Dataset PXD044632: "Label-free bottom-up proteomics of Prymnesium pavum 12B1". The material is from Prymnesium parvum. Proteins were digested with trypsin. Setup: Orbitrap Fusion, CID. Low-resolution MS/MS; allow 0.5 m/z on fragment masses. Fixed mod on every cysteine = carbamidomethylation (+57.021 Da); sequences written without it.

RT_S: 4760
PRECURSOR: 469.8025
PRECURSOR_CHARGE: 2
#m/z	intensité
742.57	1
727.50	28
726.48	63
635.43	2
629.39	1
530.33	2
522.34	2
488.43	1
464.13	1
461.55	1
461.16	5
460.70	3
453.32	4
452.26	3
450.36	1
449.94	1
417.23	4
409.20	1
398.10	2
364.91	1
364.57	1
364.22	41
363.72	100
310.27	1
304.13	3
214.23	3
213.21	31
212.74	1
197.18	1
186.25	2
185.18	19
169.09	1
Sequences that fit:
#1 VLPVLLER, probability 0.99
Mods: none | Mass error: -6.0 ppm | Bonds covered: 3 of 7 | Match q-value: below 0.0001 | Taxon: Prymnesium parvum | Neutral mass: 937.590 Da | Order not shown by the fragments: V1-L2, P3-L5, E7-R8
Explained peaks: [(185.18, "a2"), (213.21, "b2"), (304.13, "y2"), (363.72, "y6++"), (417.23, "y3"), (460.70, "precursor-H2O++"), (522.34, "b5"), (635.43, "b6"), (726.48, "y6"), (727.50, "y6 M+1")]